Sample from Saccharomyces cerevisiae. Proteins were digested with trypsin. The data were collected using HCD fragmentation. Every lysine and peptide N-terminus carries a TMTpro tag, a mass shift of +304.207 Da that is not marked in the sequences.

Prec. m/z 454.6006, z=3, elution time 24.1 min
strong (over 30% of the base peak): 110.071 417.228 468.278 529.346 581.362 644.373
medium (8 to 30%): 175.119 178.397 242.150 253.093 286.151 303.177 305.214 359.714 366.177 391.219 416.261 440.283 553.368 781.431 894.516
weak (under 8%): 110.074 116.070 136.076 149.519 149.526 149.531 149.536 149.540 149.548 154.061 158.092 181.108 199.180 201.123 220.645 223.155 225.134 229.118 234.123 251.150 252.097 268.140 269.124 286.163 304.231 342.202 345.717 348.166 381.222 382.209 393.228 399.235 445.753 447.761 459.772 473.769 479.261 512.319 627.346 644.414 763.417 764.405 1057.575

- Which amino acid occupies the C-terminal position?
  It is arginine (R).

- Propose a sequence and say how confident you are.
  1. YLHDILQR 99%

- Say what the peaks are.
  110.071: immonium H, 136.076: immonium Y, 158.092: y1-NH3, 175.119: y1, 201.123: DI-CO internal, 223.155: LH-CO internal, 229.118: DI internal, 242.150: LQ internal, 251.150: LH internal, 253.093: HD internal, 286.151: y2-NH3, 303.177: y2, 305.214: intact tag, 342.202: DIL internal, 359.714: b3 2+, 366.177: LHD internal, 391.219: y6 2+, 399.235: y3-NH3, 416.261: y3, 417.228: b4 2+, 440.283: a1, 447.761: y7 2+, 468.278: b1, 473.769: b5 2+, 479.261: LHDI internal, 512.319: y4-NH3, 529.346: y4, 553.368: a2, 581.362: b2, 627.346: y5-NH3, 644.373: y5, 763.417: y6-H2O, 764.405: y6-NH3, 781.431: y6, 894.516: y7

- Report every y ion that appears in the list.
  y1, y2, y3, y4, y5, y6 and y7.

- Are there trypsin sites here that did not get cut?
  No.

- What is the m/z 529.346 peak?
  Peak at m/z 529.346, assigned y4: the last 4 residues (ILQR), charge 1+.